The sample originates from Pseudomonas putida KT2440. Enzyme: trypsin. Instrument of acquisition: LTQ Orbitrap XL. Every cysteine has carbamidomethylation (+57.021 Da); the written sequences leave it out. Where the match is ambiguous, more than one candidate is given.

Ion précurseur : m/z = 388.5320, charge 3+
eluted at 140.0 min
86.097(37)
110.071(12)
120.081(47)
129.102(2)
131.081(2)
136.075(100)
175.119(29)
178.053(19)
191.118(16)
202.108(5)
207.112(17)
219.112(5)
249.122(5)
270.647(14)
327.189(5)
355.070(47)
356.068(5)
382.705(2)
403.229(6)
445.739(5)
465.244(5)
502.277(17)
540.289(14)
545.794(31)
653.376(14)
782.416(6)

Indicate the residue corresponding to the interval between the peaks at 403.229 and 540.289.
Gap of 137.060 observed, consistent with residue mass 137.059 for histidine (H).

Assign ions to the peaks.
175.119: y1 +R
403.229: y3 +LD
540.289: y4 +H
270.647: y4^2+
653.376: y5 +L
327.189: y5^2+
782.416: y6 +E
465.244: y7^2+ +F
382.705: y6-H2O^2+
207.112: a2
191.118: internal AF-CO
219.112: internal AF
86.097: imm. L/I
110.071: imm. H
120.081: imm. F
136.075: imm. Y

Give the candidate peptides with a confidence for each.
#1 YAFELHLDR | 0.99

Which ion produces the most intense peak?
The annotation at m/z 136.075 is imm. Y, which stands for the immonium ion of tyrosine.

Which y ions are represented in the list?
y1, y3, y4, y5, y6 and y7.